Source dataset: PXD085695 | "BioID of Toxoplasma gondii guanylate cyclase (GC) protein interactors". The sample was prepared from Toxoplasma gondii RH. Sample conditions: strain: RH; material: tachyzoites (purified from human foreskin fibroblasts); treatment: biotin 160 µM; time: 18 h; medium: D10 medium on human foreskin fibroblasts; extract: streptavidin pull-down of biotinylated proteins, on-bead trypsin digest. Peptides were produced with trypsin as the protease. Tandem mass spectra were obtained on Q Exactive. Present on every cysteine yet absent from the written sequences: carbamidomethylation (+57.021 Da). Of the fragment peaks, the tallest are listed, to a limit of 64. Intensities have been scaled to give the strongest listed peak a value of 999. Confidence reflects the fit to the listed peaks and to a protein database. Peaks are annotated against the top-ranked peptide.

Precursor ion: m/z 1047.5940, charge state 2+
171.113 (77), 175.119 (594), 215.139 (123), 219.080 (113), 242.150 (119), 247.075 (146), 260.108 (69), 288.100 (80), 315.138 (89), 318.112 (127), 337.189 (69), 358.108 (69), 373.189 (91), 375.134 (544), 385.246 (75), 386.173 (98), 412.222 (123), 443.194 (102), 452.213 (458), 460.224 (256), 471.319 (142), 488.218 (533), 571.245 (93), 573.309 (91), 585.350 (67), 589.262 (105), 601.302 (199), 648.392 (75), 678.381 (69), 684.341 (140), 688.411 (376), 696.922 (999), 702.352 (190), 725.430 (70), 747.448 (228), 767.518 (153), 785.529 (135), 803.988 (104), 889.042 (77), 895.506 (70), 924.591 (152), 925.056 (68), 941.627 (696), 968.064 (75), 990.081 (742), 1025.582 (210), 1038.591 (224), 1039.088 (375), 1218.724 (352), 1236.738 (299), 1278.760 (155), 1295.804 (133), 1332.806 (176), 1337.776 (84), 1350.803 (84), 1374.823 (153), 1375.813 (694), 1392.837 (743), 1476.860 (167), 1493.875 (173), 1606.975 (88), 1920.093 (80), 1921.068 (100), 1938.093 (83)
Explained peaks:
y1+	175.119
y8+	941.627
y12++	648.392
y13+	1392.837
y13++	696.922
y14+	1493.875
y14++	747.448
y15+	1606.975
y15++	803.988
y17++	889.042
y19++	990.081
b2+	247.075
b3+	318.112
b4+	375.134
b5+	488.218
b6+	601.302
b7+	702.352
y5-NH3+	585.350
y8-NH3+	924.591
y12-NH3+	1278.760
y13-H2O+	1374.823
y13-NH3+	1375.813
y13-NH3++	688.411
y14-NH3+	1476.860
b7-H2O+	684.341
a2+	219.080
a5+	460.224
a6+	573.309
precursor-H2O++	1038.591
precursor-NH3++	1039.088
internal-GL	171.113
internal-LT	215.139
internal-AGL	242.150
internal-MAG	260.108
internal-PPAA	337.189
internal-MAGL	373.189
internal-GLLT	385.246
internal-PPAAD	452.213
Assignment: DMAGLLTPPAADLLISALRR
Assignment confidence: firm, 99%
PTMs: none
Chemical formula: C92H160N26O27S
Monoisotopic mass: 2093.1667 Da
Matched intensity: 77%
Cleavages seen: 10 of 19
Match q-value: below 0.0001
Source protein: pyruvate carboxylase (BN1205_032410, V4YQK1)
Residues: 956-975
Organism: Toxoplasma gondii
Observed mass: 2093.173 Da
Residues whose order the peaks leave open: P9-D12, L13-R19